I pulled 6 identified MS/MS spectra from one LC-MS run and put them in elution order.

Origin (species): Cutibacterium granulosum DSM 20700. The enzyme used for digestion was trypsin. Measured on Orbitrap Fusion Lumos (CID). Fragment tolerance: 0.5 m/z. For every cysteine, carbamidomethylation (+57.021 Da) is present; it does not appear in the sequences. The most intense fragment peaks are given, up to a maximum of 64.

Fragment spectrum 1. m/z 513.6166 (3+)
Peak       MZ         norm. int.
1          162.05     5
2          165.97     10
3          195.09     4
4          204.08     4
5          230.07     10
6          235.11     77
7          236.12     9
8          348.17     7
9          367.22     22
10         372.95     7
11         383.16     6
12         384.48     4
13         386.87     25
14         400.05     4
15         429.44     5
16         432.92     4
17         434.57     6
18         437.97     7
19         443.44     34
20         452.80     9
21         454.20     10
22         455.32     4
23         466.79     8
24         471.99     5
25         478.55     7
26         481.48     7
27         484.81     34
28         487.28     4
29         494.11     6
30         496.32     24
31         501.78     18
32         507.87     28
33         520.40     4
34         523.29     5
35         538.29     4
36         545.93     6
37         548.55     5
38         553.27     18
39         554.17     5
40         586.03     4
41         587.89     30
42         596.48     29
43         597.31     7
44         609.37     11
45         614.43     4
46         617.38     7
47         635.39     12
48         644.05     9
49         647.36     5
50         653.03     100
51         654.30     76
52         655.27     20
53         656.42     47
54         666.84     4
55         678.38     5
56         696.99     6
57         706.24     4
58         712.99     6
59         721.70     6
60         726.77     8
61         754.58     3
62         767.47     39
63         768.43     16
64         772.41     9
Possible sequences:
1. PHLTVSHLTVSYGK [0.99]
Ions assigned: y2 204.08 | b2 235.11 | b3 348.17 | y3 367.22 | b7++ 386.87 | b8++ 443.44 | y8++ 452.80 | y4 454.20 | y4 iso1 455.32 | b9-H2O++ 484.81 | y9++ 496.32 | prec-H2O+++ 507.87 | y10++ 545.93 | y5 553.27 | y5 iso1 554.17 | y11++ 596.48 | b6-H2O 617.38 | b6 635.39 | y12-H2O++ 644.05 | y12++ 653.03 | y6 654.30 | y6 iso1 655.27 | b13++ 696.99 | y7 767.47 | y7 iso1 768.43 | b7 772.41

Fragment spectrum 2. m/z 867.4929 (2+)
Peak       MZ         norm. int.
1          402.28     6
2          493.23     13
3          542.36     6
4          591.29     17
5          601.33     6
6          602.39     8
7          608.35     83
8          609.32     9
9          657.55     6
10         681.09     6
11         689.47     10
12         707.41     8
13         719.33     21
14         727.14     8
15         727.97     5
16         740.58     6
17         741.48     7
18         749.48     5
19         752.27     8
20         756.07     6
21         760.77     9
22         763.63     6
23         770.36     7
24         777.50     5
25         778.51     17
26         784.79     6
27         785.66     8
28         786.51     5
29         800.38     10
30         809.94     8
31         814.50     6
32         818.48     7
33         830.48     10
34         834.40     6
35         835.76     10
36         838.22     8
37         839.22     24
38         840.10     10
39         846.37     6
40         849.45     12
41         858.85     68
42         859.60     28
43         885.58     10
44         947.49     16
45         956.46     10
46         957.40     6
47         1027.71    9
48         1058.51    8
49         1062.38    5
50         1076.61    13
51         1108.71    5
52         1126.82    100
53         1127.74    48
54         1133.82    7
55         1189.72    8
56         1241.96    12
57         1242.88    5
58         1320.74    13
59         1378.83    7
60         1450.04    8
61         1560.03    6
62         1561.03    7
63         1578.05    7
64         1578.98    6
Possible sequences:
1. RQAHDVAAGLLSLGLGR [0.99]
Ions assigned: y4 402.28 | b4 493.23 | b5-NH3 591.29 | y6 602.39 | b5 608.35 | b5 iso1 609.32 | b6-H2O 689.47 | b6 707.41 | b7 778.51 | b8 849.45 | prec-H2O++ 858.85 | y9 885.58 | y10 956.46 | y10 iso1 957.40 | y11 1027.71 | y12-H2O 1108.71 | y12 1126.82 | y12 iso1 1127.74 | y13 1241.96 | y13 iso1 1242.88 | y14 1378.83 | y15 1450.04 | y16-NH3 1561.03 | y16 1578.05 | y16 iso1 1578.98

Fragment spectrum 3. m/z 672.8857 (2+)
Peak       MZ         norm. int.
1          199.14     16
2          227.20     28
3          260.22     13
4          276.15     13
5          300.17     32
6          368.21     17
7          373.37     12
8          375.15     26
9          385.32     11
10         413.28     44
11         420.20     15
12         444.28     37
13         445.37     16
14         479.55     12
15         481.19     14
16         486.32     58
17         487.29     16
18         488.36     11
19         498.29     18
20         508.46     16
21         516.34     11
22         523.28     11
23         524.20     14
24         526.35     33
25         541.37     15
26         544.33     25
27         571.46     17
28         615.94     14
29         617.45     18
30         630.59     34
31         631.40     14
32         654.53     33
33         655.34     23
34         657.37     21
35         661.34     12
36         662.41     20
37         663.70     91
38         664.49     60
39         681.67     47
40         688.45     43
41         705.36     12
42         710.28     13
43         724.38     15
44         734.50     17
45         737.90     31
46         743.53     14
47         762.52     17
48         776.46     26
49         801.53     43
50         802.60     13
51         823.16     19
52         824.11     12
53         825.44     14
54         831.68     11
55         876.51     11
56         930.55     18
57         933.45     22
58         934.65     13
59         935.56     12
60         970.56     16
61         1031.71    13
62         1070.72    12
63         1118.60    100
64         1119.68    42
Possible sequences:
1. IISTELAEIVEK [0.99]
Ions assigned: a2 199.14 | b2 227.20 | y2 276.15 | y3 375.15 | y4 488.36 | a5 or y9++ 516.34 | b5-H2O 526.35 | b5 544.33 | y5 617.45 | b6 657.37 | prec-H2O++ 663.70 | y6 688.45 | y7 801.53 | y7 iso1 802.60 | y8 930.55 | b9 970.56 | y9 1031.71 | y10 1118.60 | y10 iso1 1119.68

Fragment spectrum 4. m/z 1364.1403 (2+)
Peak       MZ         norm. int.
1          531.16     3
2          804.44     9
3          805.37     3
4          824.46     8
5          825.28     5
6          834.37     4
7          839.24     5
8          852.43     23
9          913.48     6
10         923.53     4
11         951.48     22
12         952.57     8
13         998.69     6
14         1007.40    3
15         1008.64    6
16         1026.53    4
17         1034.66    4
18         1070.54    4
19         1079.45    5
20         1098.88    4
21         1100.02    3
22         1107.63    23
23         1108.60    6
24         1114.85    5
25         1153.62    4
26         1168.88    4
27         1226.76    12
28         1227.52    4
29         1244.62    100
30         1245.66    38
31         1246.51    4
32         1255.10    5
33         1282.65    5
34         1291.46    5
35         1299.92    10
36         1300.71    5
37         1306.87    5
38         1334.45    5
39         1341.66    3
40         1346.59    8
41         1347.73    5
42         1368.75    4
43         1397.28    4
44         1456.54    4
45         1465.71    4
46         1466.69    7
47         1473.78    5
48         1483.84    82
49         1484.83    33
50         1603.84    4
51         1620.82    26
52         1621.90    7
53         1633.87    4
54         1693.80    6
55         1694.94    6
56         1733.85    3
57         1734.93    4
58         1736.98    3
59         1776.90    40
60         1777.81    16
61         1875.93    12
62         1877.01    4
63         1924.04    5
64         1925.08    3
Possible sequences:
1. DVWVASGHVGVFNDPLTECLSCHK [0.99]
Ions assigned: y4 531.16 | y6 804.44 | y6 iso1 805.37 | a8 824.46 | b8-H2O 834.37 | b8 852.43 | a9 923.53 | b9 951.48 | b9 iso1 952.57 | b10 1008.64 | b11 1107.63 | b11 iso1 1108.60 | a12 or y10-H2O 1226.76 | y10 1244.62 | y10 iso1 1245.66 | y23++ 1306.87 | y11-H2O 1341.66 | b13 1368.75 | b14-H2O 1465.71 | b14-NH3 1466.69 | y12 1473.78 | b14 1483.84 | b14 iso1 1484.83 | y13-NH3 1603.84 | y13 1620.82 | y13 iso1 1621.90 | b16 1693.80 | b16 iso1 1694.94 | y15 1776.90 | y15 iso1 1777.81 | y16 1875.93 | y16 iso1 1877.01 | b18 1924.04 | b18 iso1 1925.08

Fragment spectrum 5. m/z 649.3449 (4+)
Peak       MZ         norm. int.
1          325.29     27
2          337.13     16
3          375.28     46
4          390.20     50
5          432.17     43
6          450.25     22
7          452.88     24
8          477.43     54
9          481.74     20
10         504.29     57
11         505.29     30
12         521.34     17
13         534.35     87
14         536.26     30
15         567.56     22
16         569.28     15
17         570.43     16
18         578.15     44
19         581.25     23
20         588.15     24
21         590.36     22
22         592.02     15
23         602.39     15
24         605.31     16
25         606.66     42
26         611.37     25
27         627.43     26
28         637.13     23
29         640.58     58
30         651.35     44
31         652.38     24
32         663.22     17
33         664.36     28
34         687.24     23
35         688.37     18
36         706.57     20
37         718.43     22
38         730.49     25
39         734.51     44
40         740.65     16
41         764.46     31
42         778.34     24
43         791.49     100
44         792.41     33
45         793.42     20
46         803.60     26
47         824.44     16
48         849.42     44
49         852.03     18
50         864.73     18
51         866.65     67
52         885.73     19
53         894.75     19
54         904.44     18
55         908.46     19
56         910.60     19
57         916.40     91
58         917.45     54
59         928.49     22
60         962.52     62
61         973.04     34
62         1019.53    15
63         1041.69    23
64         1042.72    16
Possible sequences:
1. RIHELLTGADRFYEEIFESLR [0.90]
Ions assigned: b5++ 325.29 | y3 375.28 | b7++ 432.17 | y4 504.29 | b4 536.26 | y14+++ 578.15 | y5 651.35 | y5 iso1 652.38 | y6 764.46 | y14++ 866.65

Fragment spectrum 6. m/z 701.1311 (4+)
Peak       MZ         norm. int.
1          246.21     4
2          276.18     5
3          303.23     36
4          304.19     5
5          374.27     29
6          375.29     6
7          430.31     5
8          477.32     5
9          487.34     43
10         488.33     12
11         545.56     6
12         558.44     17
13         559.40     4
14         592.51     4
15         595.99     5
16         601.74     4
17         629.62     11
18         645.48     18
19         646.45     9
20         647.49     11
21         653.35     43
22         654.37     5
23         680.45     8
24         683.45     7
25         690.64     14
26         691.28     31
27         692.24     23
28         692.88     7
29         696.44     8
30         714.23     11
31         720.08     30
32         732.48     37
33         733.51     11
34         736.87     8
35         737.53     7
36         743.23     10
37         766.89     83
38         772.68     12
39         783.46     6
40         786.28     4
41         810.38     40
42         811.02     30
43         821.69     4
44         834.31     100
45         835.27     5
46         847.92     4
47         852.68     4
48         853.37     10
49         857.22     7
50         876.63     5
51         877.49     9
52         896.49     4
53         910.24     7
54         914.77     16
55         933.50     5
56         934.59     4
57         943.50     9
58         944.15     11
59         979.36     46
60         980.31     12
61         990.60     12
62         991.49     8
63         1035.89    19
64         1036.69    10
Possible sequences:
1. VPLGEGAPGVLVDFAHTPQAISSALAGAR [0.90]
Ions assigned: y2 246.21 | y3 303.23 | y4 374.27 | y4 iso1 375.29 | y5 487.34 | y5 iso1 488.33 | y6 558.44 | y6 iso1 559.40 | y7 645.48 | y7 iso1 646.45 | y14++ 690.64 | y8 732.48 | y8 iso1 733.51 | y17++ 857.22 | b10 877.49 | b19++ 943.50 | b20++ 979.36 | b11 990.60 | b11 iso1 991.49 | b21++ 1035.89